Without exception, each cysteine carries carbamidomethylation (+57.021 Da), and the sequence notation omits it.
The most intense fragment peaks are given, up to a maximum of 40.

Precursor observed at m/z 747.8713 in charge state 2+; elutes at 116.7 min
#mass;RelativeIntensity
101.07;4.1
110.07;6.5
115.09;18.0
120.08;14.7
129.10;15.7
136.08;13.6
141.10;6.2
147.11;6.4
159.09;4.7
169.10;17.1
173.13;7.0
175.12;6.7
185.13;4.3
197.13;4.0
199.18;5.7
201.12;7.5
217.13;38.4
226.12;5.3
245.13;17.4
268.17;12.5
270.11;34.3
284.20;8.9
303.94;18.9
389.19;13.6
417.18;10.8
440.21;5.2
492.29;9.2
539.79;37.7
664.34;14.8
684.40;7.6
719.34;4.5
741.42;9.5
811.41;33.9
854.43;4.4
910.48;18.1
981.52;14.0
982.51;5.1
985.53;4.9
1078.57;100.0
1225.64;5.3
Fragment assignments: 175.12 y1 +R, 492.29 y4 +FLG, 664.34 y6 +GD, 811.41 y7 +F, 910.48 y8 +V, 981.52 y9 +A, 1078.57 y10 +P, 539.79 y10(2+), 1225.64 y11 +F, 270.11 b3 +GDP, 417.18 b4 +F, 141.10 internal-PA-CO, 169.10 internal-PA, 217.13 internal-PF-CO, 245.13 internal-PF, 268.17 internal-PAV, 120.08 immonium F
Best hit: GDPFPAVFGDFLGR
ID confidence: high, 99%
Modifications: none
Formula: C71H99N17O19
Protein: Filamin-C (Flnc, Q8VHX6)
Position in protein: 2216-2229
Organism: Mus musculus
Observed mass: 1493.728 Da
Specificity: one end was not made by the enzyme

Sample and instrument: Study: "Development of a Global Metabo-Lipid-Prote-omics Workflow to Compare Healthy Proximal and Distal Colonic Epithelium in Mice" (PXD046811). Material from Mus musculus was analysed. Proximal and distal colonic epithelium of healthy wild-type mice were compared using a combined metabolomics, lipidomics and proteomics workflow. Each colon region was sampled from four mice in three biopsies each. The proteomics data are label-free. Peptides were produced with trypsin as the protease. Mass spectrometer: Q Exactive HF-X. Fragmentation method: HCD.